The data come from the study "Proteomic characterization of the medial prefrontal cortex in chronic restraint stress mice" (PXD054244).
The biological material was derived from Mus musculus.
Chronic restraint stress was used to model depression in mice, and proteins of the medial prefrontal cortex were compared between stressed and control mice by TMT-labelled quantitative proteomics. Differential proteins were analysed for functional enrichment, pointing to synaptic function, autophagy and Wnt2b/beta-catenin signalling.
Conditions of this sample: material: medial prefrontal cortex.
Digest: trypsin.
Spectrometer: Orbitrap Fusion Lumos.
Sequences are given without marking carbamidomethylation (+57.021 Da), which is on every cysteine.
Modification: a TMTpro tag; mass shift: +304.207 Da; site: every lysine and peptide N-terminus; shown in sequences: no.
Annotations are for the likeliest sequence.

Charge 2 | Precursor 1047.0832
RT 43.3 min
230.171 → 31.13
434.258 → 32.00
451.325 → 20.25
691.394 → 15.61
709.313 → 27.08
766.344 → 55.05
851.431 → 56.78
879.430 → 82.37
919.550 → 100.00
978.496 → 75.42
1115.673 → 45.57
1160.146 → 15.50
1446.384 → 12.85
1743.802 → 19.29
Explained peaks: 434.26 (b1) | 451.33 (y1) | 691.39 (y3-H2O) | 709.31 (b3) | 766.34 (b4) | 851.43 (a5) | 879.43 (b5) | 919.55 (y5) | 978.50 (b6) | 1115.67 (y7)
Likeliest peptide: ECDGIVPVPLEEK 0.99
PTMs: only the fixed ones
Elemental formula: C80[13C]14H155N17[15N]4O29S
Monoisotopic mass: 2092.1371 Da
Mass error: +7.0 ppm
Backbone bonds with an ion: 7 of 12
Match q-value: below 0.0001
Source protein: Small ribosomal subunit protein bS6m (Mrps6, P58064)
Location: 104-116
Taxon: Mus musculus
Observed mass: 2092.152 Da